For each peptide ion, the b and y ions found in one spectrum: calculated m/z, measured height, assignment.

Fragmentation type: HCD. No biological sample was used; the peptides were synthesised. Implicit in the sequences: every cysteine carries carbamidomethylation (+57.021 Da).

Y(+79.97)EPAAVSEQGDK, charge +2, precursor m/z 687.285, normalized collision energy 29
[319.16, 3] (y3) | [373.08, 20] (b2)
[447.22, 3] (y4) | [470.13, 4] (b3)
[501.25, 100] (y10²⁺) | [541.17, 6] (b4)
[576.26, 2] (y5) | [612.21, 7] (b5)
[663.29, 27] (y6) | [711.27, 4] (b6)
[762.36, 22] (y7) | [833.40, 34] (y8)
[904.44, 12] (y9) | [1001.49, 51] (y10)

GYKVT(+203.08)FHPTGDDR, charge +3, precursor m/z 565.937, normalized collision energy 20
[175.12, 18] (y1) | [221.09, 4] (b2)
[290.15, 100] (y2) | [330.65, 6] (y6²⁺)
[349.19, 7] (b3) | [448.26, 23] (b4)
[624.78, 42] (y9²⁺) | [660.29, 19] (y6)
[674.31, 94] (y10²⁺) | [703.83, 75] (b11²⁺)
[738.36, 68] (y11²⁺) | [761.35, 4] (b12²⁺)

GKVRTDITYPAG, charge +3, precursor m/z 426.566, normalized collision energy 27
[147.08, 6] (y2) | [244.13, 11] (y3)
[329.19, 2] (b6²⁺) | [385.73, 3] (b7²⁺)
[436.25, 24] (b8²⁺) | [517.79, 100] (b9²⁺)
[566.31, 4] (b10²⁺) | [601.83, 1] (b11²⁺)
[657.37, 3] (b6) | [770.45, 4] (b7)
[871.50, 13] (b8) | [1034.56, 4] (b9)

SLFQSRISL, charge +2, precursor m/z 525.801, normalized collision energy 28
[132.10, 6] (y1) | [201.12, 42] (b2)
[219.13, 15] (y2) | [332.22, 1] (y3)
[348.19, 7] (b3) | [352.21, 2] (y6²⁺)
[360.20, 6] (b6²⁺) | [416.74, 6] (b7²⁺)
[425.74, 35] (y7²⁺) | [460.25, 1] (b8²⁺)
[476.25, 1] (b4) | [482.28, 2] (y8²⁺)
[488.32, 7] (y4) | [575.35, 49] (y5)
[703.41, 60] (y6) | [719.38, 16] (b6)
[832.47, 14] (b7) | [850.48, 100] (y7)
[919.50, 5] (b8)

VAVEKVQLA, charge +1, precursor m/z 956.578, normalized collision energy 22
[399.22, 9] (b4) | [527.32, 14] (b5)
[558.36, 6] (y5) | [626.39, 50] (b6)
[687.40, 6] (y6) | [754.45, 41] (b7)
[786.47, 2] (y7) | [867.53, 100] (b8)

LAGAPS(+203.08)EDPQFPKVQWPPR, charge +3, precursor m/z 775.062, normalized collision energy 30
[185.13, 20] (b2) | [242.15, 60] (b3)
[313.19, 19] (b4) | [369.22, 34] (y3)
[555.30, 9] (y4) | [577.83, 5] (y9²⁺)
[683.36, 15] (y5) | [690.38, 100] (y11²⁺)
[747.90, 9] (y12²⁺) | [782.43, 8] (y6)
[1007.58, 54] (y8) | [1154.65, 11] (y9)
[1379.76, 71] (y11)

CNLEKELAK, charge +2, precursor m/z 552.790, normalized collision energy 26
[147.11, 90] (y1) | [218.15, 56] (y2)
[275.08, 100] (b2) | [331.23, 36] (y3)
[388.16, 48] (b3) | [415.75, 4] (y7²⁺)
[444.22, 2] (b7²⁺) | [460.28, 31] (y4)
[472.77, 19] (y8²⁺) | [479.74, 9] (b8²⁺)
[517.21, 35] (b4) | [588.37, 51] (y5)
[717.41, 83] (y6) | [774.35, 29] (b6)
[830.50, 98] (y7) | [887.43, 37] (b7)
[944.54, 19] (y8) | [958.47, 71] (b8)

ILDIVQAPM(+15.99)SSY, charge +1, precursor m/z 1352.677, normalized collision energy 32
[227.18, 6] (b2) | [269.11, 1] (y2)
[342.20, 53] (b3) | [356.15, 2] (y3)
[455.29, 14] (b4) | [503.18, 6] (y4)
[554.35, 7] (b5) | [600.23, 100] (y5)
[671.27, 18] (y6) | [682.41, 5] (b6)
[753.45, 9] (b7) | [799.33, 1] (y7)

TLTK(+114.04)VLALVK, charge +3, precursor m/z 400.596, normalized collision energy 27
[147.11, 44] (y1) | [215.14, 54] (b2)
[246.18, 39] (y2) | [272.20, 6] (y5²⁺)
[279.67, 5] (b4²⁺) | [316.19, 7] (b3)
[329.20, 3] (b5²⁺) | [359.27, 31] (y3)
[430.30, 100] (y4) | [442.80, 9] (y7²⁺)
[493.32, 76] (y8²⁺) | [543.39, 89] (y5)
[549.87, 5] (y9²⁺) | [558.32, 8] (b4)
[642.45, 66] (y6) | [657.39, 12] (b5)
[841.51, 2] (b7) | [884.59, 4] (y7)

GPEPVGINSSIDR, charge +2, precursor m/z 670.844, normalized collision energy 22
[155.08, 10] (b2) | [175.12, 4] (y1)
[284.12, 32] (b3) | [290.15, 2] (y2)
[381.18, 1] (b4) | [480.25, 7] (b5)
[490.26, 1] (y4) | [529.29, 100] (y10²⁺)
[537.27, 4] (b6) | [577.29, 6] (y5)
[593.81, 8] (y11²⁺) | [650.35, 8] (b7)
[691.34, 19] (y6) | [804.42, 5] (y7)
[861.44, 22] (y8) | [960.51, 5] (y9)
[1057.56, 59] (y10) | [1166.57, 4] (b12)
[1186.61, 5] (y11)

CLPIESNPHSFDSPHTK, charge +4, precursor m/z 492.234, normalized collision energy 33
[147.11, 19] (y1) | [193.11, 2] (y3²⁺)
[241.64, 11] (y4²⁺) | [248.16, 55] (y2)
[274.12, 82] (b2) | [285.16, 13] (y5²⁺)
[371.17, 10] (b3) | [384.85, 3] (y10³⁺)
[385.22, 31] (y3) | [482.27, 47] (y4)
[484.26, 7] (b4) | [528.25, 38] (y9²⁺)
[564.94, 62] (y15³⁺) | [568.26, 29] (b10²⁺)
[569.30, 59] (y5) | [576.78, 77] (y10²⁺)
[607.27, 2] (b16³⁺) | [633.80, 10] (y11²⁺)
[677.31, 40] (y12²⁺) | [684.33, 28] (y6)
[741.83, 100] (y13²⁺) | [742.83, 25] (b13²⁺)
[798.38, 62] (y14²⁺) | [814.38, 4] (b7)
[831.40, 34] (y7) | [918.43, 99] (y8)
[1055.49, 20] (y9) | [1152.54, 28] (y10)

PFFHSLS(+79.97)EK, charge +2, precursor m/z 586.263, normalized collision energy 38
[147.11, 46] (y1) | [245.13, 100] (b2)
[276.16, 15] (y2) | [392.20, 19] (b3)
[529.26, 11] (b4) | [616.29, 10] (b5)

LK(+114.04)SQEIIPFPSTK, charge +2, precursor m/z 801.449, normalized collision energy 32
[147.11, 3] (y1) | [248.16, 6] (y2)
[335.19, 4] (y3) | [356.23, 14] (b2)
[432.25, 75] (y4) | [443.26, 7] (b3)
[571.32, 6] (b4) | [579.31, 7] (y5)
[580.32, 1] (y10²⁺) | [676.37, 100] (y6)
[700.36, 6] (b5) | [744.91, 5] (y12²⁺)
[789.45, 22] (y7) | [813.45, 12] (b6)
[902.53, 9] (y8) | [926.53, 11] (b7)
[1031.58, 9] (y9) | [1159.64, 6] (y10)
[1170.65, 4] (b9) | [1246.67, 39] (y11)

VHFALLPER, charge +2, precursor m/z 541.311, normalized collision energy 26
[175.12, 4] (y1) | [237.13, 74] (b2)
[384.20, 23] (b3) | [401.21, 10] (y3)
[455.24, 7] (b4) | [491.78, 54] (y8²⁺)
[514.30, 10] (y4) | [568.32, 6] (b5)
[627.38, 12] (y5) | [681.41, 5] (b6)
[698.42, 33] (y6) | [845.49, 100] (y7)